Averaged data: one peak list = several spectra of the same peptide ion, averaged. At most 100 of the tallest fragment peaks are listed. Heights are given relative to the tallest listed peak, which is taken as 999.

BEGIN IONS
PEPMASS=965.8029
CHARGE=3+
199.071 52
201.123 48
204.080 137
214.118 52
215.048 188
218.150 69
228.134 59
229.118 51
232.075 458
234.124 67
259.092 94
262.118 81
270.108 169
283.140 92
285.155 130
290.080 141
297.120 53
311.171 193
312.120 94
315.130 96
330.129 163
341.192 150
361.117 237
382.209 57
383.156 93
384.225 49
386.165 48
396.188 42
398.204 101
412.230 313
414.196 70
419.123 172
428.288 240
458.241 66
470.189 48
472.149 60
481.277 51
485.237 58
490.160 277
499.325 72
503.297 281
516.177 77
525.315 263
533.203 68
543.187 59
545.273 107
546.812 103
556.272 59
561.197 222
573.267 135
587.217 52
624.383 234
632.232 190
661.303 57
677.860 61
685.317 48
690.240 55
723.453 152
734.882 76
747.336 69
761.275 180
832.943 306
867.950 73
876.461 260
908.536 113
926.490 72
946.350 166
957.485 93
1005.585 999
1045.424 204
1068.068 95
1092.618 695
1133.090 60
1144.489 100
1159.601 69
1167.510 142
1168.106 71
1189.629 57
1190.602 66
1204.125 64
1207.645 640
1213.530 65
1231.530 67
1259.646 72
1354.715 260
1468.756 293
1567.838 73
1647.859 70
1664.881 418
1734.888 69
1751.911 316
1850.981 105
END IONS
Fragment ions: 341.192 y3; 412.230 y4; 525.315 y5; 624.383 y6; 723.453 y7; 908.536 y9; 1005.585 y10; 503.297 y10^2; 1092.618 y11; 546.812 y11^2; 1207.645 y12; 1354.715 y13; 677.860 y13^2; 1468.756 y14; 734.882 y14^2; 1567.838 y15; 1664.881 y16; 832.943 y16^2; 1751.911 y17; 876.461 y17^2; 1850.981 y18; 1068.068 y21^2; 1168.106 y23^2; 232.075 b2; 361.117 b3; 490.160 b4; 561.197 b5; 632.232 b6; 761.275 b7; 946.350 b9; 1045.424 b10; 1144.489 b11; 1231.530 b12; 1189.629 y12-18; 1647.859 y16-17; 1734.888 y17-17; 867.950 y17-17^2; 1159.601 y23-17^2; 472.149 b4-18; 543.187 b5-18; 204.080 a2; 533.203 a5; 214.118 internal VN; 228.134 internal QV; 234.124 internal NF-28; 259.092 internal EE; 262.118 internal NF; 283.140 internal PGQ; 285.155 internal GQV; 290.080 internal C[+57.0215]E; 297.120 internal EGQ-18; 311.171 internal PVN; 312.120 internal EEA-18; 315.130 internal EGQ; 330.129 internal EEA; 382.209 internal PGQV; 384.225 internal GQVV; 386.165 internal AEGQ; 398.204 internal SPVN; 414.196 internal EGQV; 419.123 internal C[+57.0215]EE; 458.241 internal PVNF; 481.277 internal PGQVV; 573.267 internal PVNFN[+0.9840]
Possible peptides: {"AC[+57.0215]EEAAEGQVVSPVNFN[+0.9840]SPGQVVIAGHK": "99%"}
Modifications: carbamidomethylation on C2 and deamidation on N17; Molecular formula: C124H195N35O43S; Intensity explained: 83%; Taxon: Escherichia coli

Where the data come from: In terms of species, the sample is from Escherichia coli. Fragmentation = HCD.